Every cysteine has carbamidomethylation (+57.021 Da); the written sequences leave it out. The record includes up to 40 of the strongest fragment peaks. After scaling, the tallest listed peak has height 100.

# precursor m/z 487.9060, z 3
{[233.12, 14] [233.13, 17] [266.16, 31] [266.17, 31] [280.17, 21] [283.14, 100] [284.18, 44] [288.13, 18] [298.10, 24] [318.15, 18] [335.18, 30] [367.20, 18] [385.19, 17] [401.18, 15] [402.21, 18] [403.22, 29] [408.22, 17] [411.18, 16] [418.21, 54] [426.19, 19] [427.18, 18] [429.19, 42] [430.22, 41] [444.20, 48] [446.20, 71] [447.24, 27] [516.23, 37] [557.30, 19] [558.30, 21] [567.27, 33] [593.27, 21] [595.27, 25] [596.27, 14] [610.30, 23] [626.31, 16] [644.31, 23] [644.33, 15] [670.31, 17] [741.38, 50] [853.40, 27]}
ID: YPGQFQPSLCHK
Chance of being right: 98%
Modified residues: only the fixed ones | Molecular formula: C66H96N18O18S | Calculated mass: 1460.6871 Da | Intensity explained: 48% | Cleavages seen: 8 of 11 | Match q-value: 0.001 | From protein: NAD-dependent protein deacetylase sirtuin-1 (SIRT1, Q96EB6) | Location: 317-328 | Taxon: Homo sapiens | Precursor neutral mass: 1460.696 Da | Stretches of unproven order: Y1-G3, H11-K12
Interpreted peaks:
mz,ion
284.18,y2
444.20,y3
557.30,y4
644.31,y5
741.38,y6
318.15,b3
446.20,b4
593.27,b5
266.16,y2-H2O
427.18,y3-NH3
626.31,y5-H2O
233.13,a2
418.21,a4
283.14,int(PGQ)
411.18,int(LCH)

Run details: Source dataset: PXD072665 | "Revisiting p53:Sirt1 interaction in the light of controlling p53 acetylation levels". The sample analysed here came from Homo sapiens. The study examines how the deacetylase Sirt1 binds and deacetylates the tumor suppressor p53, using recombinant proteins expressed in E. coli. Acetylated and non-acetylated p53 variants (monomeric, dimeric, tetrameric) were incubated with Sirt1 and analysed by native MS, time-resolved deacetylation LC-MS and DSBU cross-linking MS. Sample conditions: material: recombinant Sirt1; treatment: DSBU cross-linking; extract: AspN and trypsin digest. Protease used: trypsin.